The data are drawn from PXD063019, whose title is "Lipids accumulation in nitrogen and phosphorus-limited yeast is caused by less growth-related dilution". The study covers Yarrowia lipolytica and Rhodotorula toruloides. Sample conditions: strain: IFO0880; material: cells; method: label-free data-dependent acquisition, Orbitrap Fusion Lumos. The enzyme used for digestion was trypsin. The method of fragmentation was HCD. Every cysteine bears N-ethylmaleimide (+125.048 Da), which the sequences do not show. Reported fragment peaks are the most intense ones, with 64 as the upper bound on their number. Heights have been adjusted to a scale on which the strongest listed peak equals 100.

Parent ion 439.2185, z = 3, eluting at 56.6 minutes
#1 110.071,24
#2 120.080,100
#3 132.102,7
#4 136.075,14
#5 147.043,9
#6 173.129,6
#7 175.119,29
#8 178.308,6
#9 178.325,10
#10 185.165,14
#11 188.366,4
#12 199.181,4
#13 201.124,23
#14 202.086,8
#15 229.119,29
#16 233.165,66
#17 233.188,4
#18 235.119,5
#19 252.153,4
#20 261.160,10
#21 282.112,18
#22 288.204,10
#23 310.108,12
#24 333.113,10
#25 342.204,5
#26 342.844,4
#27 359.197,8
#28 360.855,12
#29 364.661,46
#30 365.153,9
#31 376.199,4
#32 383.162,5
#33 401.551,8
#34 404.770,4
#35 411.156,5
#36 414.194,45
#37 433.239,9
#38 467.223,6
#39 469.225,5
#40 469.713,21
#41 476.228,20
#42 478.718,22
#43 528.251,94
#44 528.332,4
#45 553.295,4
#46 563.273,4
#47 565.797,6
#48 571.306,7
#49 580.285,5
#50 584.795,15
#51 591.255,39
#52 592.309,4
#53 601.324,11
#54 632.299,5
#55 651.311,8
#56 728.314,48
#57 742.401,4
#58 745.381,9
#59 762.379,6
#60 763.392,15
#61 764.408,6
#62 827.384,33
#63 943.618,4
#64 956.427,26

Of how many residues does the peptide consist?
The peptide is 10 residues long.

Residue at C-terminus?
The residue is arginine (R).

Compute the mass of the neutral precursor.
The m/z less the proton mass (1.00728), all multiplied by 3, is 1314.634 Da.

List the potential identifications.
FIVEVHDWDR, 0.99

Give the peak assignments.
175.12 -> y1+; 476.23 -> y3+; 591.26 -> y4+; 728.31 -> y5+; 364.66 -> y5++; 827.38 -> y6+; 414.19 -> y6++; 956.43 -> y7+; 478.72 -> y7++; 528.25 -> y8++; 584.80 -> y9++; 261.16 -> b2+; 469.71 -> y7-H2O++; 233.17 -> a2+; 201.12 -> VE-CO internal; 229.12 -> VE internal; 342.20 -> IVE internal; 110.07 -> Imm-H; 120.08 -> Imm-F

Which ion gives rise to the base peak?
Ion Imm-F is the peak at m/z 120.080: the immonium ion of phenylalanine.

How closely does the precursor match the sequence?
The error is -1.5 ppm, given a calculated m/z of 439.2192.

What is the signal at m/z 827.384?
The ion y6+ gives the peak at m/z 827.384; it corresponds to the last 6 residues (VHDWDR), charge 1+.